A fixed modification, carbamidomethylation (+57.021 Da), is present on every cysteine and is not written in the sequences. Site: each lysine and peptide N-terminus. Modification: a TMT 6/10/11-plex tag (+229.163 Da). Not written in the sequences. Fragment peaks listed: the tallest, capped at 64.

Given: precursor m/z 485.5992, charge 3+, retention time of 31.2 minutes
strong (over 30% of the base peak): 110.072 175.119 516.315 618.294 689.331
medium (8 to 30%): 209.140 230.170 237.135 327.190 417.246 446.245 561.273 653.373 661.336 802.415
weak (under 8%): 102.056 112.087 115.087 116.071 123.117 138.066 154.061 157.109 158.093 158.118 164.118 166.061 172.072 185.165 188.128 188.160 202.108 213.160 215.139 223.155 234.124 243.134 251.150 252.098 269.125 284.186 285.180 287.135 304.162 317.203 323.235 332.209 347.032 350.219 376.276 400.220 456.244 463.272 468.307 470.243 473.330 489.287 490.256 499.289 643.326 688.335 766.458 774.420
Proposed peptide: SEDGALHVIER
Match confidence: 0.99
Formula: C59[13C]4H104N17[15N]O21
Explained intensity: 86%
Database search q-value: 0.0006
From protein: SEC14-like protein 1 (Sec14l1, A8Y5H7)
Residues whose order the peaks leave open: none
Identified fragments:
imm E: 102.06
imm H: 110.07
imm R-NH3: 112.09
y1-H2O: 157.11
y1-NH3: 158.09
y1: 175.12
internal VI-CO: 185.17
internal HV-CO: 209.14
internal VI: 213.16
internal IE-CO: 215.14
internal LH-CO: 223.16
cleaved tag: 230.17
internal HV: 237.14
internal IE: 243.13
internal LH: 251.15
y2-NH3: 287.14
y2: 304.16
b1: 317.20
y5++: 327.19
internal LHV: 350.22
y3-NH3: 400.22
y3: 417.25
b2: 446.25
b7++: 470.24
y4-NH3: 499.29
y4: 516.32
b3: 561.27
b4: 618.29
y5: 653.37
a5: 661.34
b5: 689.33
y6: 766.46
a6: 774.42
b6: 802.42

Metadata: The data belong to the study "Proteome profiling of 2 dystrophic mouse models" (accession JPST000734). Organism: Mus musculus. Sample conditions: strain: C57BL/6 background; material: tibialis anterior muscle; health: mixed: healthy and Duchenne muscular dystrophy models; time: 16 weeks of age; multiplexed genotypes: wild type, mdx, mdx52 (3 mice each); fraction: IEF fraction 53. Peptides were generated by digestion with trypsin. These are HCD spectra acquired on Q Exactive.